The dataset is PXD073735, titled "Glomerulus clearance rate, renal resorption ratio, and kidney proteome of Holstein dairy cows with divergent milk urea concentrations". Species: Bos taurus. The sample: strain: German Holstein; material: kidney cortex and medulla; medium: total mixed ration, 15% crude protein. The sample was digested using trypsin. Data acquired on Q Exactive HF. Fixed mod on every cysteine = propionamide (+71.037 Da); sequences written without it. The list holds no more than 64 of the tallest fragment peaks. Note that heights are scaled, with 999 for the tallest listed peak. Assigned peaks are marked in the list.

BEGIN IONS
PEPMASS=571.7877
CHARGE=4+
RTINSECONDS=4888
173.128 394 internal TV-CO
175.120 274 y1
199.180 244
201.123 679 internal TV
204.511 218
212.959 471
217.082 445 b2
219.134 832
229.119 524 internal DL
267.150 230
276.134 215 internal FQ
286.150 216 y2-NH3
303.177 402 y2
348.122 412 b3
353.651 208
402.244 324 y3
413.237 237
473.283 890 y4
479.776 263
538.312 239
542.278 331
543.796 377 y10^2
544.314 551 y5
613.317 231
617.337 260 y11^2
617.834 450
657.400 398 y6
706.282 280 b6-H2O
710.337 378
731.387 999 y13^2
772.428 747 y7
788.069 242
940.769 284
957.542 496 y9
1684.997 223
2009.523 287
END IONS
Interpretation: TDMFQTVDLFEGKDLAAVQR
ID confidence: 0.99
Modified residues: none
Chemical formula: C100H158N26O33S
Calculated monoisotopic mass: 2283.1205 Da
Share of listed intensity explained: 62%
Backbone bonds with an ion: 13 of 19
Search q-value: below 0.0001
Source protein: Transgelin (TAGLN, Q9TS87)
Taxon: Bos taurus
Measured neutral mass: 2283.122 Da
Stretches of unproven order: T1-D2, F4-V7, D8-L9, G12-K13